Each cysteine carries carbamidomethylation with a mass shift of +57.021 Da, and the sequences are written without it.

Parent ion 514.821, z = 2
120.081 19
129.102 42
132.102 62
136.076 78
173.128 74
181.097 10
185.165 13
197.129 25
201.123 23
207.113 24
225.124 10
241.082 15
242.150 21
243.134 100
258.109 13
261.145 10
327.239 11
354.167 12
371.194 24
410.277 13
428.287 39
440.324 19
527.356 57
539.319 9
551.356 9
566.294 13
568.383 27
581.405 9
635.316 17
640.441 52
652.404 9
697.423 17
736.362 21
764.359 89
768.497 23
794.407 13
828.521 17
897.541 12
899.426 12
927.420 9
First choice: SIKVVLQEL, 99%
Modified residues: none
Explained intensity: 53%
Backbone bonds with an ion: 6 of 8
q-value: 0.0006
Annotation:
120.081 19 none
129.102 42 none
132.102 62 y1
136.076 78 none
173.128 74 a2
181.097 10 none
185.165 13 none
197.129 25 none
201.123 23 b2
207.113 24 none
225.124 10 none
241.082 15 none
242.150 21 internal LQ
243.134 100 y2-H2O
258.109 13 internal QE
261.145 10 y2
327.239 11 internal KVV
354.167 12 none
371.194 24 y3-H2O
410.277 13 b4-H2O
428.287 39 b4
440.324 19 internal IKVV
527.356 57 b5
539.319 9 none
551.356 9 none
566.294 13 none
568.383 27 none
581.405 9 none
635.316 17 none
640.441 52 b6
652.404 9 none
697.423 17 none
736.362 21 none
764.359 89 none
768.497 23 b7
794.407 13 none
828.521 17 y7
897.541 12 b8
899.426 12 none
927.420 9 none

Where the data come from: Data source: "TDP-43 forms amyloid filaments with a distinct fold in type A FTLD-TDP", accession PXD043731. Origin (species): Homo sapiens. Proteolysis: chymotrypsin. MS/MS on Orbitrap Eclipse, fragmentation by HCD.